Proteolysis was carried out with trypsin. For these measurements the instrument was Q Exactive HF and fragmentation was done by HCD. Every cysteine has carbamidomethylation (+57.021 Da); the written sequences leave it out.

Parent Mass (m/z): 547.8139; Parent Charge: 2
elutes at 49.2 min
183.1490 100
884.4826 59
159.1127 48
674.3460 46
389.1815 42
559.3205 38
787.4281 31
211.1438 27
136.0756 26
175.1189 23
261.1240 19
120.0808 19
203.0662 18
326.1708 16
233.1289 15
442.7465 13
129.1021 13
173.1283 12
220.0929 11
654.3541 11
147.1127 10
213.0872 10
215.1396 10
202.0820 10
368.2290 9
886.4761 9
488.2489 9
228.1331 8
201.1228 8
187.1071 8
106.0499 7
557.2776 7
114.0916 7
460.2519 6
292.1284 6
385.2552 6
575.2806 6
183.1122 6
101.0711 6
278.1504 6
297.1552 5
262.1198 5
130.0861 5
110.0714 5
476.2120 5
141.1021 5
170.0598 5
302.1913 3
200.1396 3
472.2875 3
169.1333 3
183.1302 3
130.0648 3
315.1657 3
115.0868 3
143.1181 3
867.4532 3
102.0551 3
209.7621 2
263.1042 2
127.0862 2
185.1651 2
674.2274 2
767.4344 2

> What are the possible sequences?
PLPLDSSPIR
Confidence in the match: 99%
Lower-ranked matches: none

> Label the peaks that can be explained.
y1 at 175.1189 | y3 at 385.2552 | y4 at 472.2875 | y5 at 559.3205 | y6 at 674.3460 | y7 at 787.4281 | y8 at 884.4826 | y8^2+ at 442.7465 | b2 at 211.1438 | y3-17 at 368.2290 | y8-17 at 867.4532 | a2 at 183.1490 | int(DS) at 203.0662 | int(PLD) at 326.1708

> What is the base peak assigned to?
m/z 183.1490 corresponds to a2, i.e. the first 2 residues (PL), charge 1+, minus CO.

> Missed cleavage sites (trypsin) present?
No, none.